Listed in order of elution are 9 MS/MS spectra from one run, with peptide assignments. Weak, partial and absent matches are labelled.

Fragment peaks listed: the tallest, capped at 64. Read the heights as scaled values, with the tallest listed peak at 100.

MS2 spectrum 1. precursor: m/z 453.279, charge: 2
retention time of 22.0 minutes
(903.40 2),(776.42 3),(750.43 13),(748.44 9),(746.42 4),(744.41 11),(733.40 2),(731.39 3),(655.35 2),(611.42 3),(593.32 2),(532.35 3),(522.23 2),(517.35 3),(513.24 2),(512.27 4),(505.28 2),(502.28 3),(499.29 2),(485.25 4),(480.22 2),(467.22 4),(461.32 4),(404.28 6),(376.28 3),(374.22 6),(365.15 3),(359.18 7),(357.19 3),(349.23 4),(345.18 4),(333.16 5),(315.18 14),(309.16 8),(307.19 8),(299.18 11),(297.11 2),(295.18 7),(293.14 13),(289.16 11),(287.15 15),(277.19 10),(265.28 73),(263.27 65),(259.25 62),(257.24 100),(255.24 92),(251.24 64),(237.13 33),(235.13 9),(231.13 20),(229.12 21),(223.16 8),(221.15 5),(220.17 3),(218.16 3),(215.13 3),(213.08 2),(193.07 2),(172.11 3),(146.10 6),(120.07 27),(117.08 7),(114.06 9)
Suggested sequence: not identified

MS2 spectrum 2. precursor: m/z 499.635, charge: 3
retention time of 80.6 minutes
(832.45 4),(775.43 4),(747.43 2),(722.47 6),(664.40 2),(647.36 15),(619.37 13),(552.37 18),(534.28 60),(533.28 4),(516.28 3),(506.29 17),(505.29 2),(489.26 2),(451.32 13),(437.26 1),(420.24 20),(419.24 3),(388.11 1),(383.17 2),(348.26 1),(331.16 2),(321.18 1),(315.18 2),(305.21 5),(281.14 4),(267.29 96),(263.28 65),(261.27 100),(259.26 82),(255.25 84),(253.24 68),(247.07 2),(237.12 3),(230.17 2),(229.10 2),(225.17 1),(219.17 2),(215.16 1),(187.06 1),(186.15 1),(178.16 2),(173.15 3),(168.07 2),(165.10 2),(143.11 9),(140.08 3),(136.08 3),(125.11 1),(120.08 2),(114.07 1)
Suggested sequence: no confident match

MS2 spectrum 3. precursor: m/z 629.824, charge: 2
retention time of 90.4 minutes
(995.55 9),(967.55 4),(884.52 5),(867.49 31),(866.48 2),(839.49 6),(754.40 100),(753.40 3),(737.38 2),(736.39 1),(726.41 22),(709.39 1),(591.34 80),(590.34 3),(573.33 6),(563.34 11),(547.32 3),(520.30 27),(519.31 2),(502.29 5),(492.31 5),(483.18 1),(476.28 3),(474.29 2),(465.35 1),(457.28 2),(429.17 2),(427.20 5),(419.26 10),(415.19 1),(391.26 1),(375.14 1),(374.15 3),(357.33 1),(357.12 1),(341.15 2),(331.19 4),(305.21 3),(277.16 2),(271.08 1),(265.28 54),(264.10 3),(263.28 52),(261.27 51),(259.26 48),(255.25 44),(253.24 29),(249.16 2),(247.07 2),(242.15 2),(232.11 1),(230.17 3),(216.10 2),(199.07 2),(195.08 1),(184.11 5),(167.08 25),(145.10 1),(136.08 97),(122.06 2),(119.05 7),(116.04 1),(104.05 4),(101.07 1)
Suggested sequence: no peptide assigned

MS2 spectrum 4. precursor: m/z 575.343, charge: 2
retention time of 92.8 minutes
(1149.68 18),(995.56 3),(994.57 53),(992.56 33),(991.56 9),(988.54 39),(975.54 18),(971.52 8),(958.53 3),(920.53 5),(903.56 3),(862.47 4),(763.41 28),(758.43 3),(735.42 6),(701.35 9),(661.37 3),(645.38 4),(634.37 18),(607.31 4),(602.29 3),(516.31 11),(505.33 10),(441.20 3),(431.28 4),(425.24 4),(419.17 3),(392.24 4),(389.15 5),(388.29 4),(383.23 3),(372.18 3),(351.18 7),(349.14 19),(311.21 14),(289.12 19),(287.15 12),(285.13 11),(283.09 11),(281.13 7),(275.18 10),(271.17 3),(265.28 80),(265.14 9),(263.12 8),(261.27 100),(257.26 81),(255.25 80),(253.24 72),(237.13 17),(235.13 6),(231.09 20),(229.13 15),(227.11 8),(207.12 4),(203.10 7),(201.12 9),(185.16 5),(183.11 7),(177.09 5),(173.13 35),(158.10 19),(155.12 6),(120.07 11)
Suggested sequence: [+304.2071]-SLEEVLR 0.30; [+304.2071]-SIEEVLR 0.15; anything else 0.55
The I/L forms fit the peaks equally well.
Peak labels, assuming the first:
y2-NH3 271.17
b1 392.24
b2 505.33
y4 516.31
b3 634.37
y6 758.43
b4 763.41
b5 862.47
parent 1149.68

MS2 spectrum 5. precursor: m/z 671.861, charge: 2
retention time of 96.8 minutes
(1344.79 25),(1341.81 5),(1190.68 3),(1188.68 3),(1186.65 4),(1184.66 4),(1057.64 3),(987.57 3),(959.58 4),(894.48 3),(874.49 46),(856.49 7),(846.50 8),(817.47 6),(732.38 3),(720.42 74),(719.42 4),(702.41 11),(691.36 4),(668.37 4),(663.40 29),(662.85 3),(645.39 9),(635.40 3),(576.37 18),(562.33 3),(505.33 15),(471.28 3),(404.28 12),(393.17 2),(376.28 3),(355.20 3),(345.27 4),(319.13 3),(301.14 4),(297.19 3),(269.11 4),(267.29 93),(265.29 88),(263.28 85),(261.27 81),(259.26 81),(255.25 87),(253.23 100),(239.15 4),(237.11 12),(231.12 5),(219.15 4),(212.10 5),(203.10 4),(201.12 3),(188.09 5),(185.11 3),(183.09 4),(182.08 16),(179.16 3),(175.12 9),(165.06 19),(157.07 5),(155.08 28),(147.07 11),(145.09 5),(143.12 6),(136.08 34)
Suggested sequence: none found

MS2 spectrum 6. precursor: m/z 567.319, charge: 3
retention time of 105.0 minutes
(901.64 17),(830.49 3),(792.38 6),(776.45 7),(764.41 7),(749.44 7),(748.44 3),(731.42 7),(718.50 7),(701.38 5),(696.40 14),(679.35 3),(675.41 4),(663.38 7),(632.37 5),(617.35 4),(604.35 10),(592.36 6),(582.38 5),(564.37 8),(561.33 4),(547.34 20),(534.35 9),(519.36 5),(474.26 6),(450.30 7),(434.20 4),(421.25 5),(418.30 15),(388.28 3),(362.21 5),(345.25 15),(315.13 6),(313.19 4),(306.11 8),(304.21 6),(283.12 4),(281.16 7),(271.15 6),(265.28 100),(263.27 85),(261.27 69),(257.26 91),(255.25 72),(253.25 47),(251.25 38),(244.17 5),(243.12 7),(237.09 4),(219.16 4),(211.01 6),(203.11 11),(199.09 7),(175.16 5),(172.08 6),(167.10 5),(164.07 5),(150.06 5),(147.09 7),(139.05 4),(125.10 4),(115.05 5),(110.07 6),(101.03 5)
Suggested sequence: [+304.2071]-LEQTVENMK[+304.2071] 0.35; anything else 0.65
Peak labels:
b1 418.30
b2 547.34
b3 675.41
y3 696.40
b4 776.45

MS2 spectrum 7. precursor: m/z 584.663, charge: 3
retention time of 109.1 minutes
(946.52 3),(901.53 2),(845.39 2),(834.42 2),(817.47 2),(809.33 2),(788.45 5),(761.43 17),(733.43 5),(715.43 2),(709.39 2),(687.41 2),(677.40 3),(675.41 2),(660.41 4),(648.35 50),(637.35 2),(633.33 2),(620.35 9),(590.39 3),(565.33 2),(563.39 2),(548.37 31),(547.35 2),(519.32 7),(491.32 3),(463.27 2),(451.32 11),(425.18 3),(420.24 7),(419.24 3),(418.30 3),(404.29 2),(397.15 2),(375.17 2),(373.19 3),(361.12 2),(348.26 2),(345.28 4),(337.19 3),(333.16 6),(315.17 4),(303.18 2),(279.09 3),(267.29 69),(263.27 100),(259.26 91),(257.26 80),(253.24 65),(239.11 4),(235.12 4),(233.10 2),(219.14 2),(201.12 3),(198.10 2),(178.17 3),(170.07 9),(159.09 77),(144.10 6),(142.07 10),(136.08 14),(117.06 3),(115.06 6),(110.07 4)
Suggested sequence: [+304.2071]-DVEIWQEPK[+304.2071] 0.70; anything else 0.30
Peak labels:
immonium W 159.09
b1 420.24
y1 451.32
a2 491.32
y2 548.37
a3 620.35
b3 648.35
y3 677.40
a4 733.43
b4 761.43
y4-NH3 788.45

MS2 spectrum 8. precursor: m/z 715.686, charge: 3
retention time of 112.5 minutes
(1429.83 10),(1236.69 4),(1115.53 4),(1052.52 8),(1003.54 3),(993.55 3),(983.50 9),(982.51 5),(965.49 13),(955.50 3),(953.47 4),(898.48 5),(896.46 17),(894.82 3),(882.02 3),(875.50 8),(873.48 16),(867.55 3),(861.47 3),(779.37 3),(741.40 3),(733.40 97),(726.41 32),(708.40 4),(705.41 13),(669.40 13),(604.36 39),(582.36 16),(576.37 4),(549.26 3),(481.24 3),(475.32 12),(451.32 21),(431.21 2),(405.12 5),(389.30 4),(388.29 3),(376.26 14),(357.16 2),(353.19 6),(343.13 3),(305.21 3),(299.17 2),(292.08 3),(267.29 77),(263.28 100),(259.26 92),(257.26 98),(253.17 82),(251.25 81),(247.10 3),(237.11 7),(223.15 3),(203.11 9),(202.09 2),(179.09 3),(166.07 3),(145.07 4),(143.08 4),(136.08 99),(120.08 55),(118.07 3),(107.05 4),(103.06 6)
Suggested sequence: not identified

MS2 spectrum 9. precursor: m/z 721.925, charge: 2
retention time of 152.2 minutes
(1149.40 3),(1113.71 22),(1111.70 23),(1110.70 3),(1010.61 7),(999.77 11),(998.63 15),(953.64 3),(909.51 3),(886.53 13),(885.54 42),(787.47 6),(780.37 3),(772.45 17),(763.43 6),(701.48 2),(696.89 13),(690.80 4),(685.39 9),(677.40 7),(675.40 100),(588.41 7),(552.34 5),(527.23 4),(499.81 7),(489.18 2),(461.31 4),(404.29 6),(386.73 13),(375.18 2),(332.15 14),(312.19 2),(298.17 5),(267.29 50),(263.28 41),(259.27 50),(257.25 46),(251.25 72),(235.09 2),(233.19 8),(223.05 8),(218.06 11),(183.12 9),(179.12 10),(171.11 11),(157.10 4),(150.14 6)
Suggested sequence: none found

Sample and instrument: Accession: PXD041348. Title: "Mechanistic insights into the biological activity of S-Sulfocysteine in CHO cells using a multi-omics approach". Species of origin: Cricetulus griseus. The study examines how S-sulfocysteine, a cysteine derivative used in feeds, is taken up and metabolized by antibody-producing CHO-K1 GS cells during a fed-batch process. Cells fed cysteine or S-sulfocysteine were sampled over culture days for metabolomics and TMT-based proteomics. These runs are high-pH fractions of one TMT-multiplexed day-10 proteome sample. Conditions of this sample: run type: fraction series; strain: CHO-K1 GS; material: cells; extract: tryptic peptides, high pH reversed-phase fraction; fraction: fraction 2. The enzyme used for digestion was trypsin. For these measurements the instrument was timsTOF Pro.